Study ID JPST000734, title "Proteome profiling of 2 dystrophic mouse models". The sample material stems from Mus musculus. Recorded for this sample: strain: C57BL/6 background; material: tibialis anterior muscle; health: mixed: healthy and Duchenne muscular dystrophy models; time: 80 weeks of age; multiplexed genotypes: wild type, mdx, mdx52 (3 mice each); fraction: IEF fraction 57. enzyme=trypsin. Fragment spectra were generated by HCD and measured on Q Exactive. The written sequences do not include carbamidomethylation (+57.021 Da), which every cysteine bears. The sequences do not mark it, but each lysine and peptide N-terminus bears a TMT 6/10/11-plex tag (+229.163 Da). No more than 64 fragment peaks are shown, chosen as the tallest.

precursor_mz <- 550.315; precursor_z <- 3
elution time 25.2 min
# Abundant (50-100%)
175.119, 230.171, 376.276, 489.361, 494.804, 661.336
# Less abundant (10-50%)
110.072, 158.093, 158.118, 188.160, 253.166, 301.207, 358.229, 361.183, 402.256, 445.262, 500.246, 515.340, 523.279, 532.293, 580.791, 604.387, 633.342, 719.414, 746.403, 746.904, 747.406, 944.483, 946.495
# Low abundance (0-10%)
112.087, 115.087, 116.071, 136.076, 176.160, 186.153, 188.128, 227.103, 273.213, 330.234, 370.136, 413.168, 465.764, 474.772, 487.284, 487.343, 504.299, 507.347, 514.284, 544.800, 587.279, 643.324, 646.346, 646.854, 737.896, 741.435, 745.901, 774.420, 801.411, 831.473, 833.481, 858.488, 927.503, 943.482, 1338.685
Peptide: QSSEIRDDIK (0.99)
Modifications: only the fixed ones
Monoisotopic mass: 1647.9197 Da
Intensity explained: 54%
Backbone bonds with an ion: 9 of 9
Protein: Nebulin (Neb, A0A571BF58)
Organism: Mus musculus
Order not fixed by the main ion series: none
Fragment matches: 112.087: imm R-NH3, 230.171: cleaved tag, 330.234: a1, 358.229: b1, 376.276: y1, 445.262: b2, 465.764: b6++, 489.361: y2, 494.804: y6++, 500.246: internal IRDD, 504.299: a3, 514.284: b3-H2O, 523.279: b7++, 532.293: b3, 580.791: b8++, 604.387: y3, 633.342: a4, 643.324: b4-H2O, 661.336: b4, 719.414: y4, 774.420: b5, 858.488: y5-NH3